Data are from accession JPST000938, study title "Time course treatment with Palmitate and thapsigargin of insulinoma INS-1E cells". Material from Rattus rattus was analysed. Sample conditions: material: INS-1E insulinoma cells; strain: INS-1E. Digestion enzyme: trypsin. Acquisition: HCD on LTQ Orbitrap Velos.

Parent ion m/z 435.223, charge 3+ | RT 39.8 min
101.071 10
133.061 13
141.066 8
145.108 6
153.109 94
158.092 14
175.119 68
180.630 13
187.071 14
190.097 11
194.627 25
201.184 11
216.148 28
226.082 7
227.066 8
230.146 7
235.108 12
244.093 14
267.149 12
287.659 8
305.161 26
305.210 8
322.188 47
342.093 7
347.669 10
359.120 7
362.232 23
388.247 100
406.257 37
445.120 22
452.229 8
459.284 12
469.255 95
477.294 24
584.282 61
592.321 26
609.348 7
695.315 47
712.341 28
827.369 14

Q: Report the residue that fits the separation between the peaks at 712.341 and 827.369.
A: Observed difference: 115.028. Matching residue: aspartate (D). Residue mass: 115.027.

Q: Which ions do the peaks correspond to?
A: 175.119 = y(1), 322.188 = y(2), 469.255 = y(3), 584.282 = y(4), 712.341 = y(5), 827.369 = y(6), 406.257 = b(1), 477.294 = b(2), 592.321 = b(3), 158.092 = y(1)-NH3, 305.161 = y(2)-NH3, 452.229 = y(3)-NH3, 695.315 = y(5)-NH3, 347.669 = y(5)-H2O^2+, 459.284 = b(2)-H2O, 187.071 = int AD, 244.093 = int DQ, 359.120 = int DQD, 101.071 = imm Q, 305.210 = tag ion

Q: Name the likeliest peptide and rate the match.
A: {"[iTRAQ8plex]-TADQDFFR": 0.99}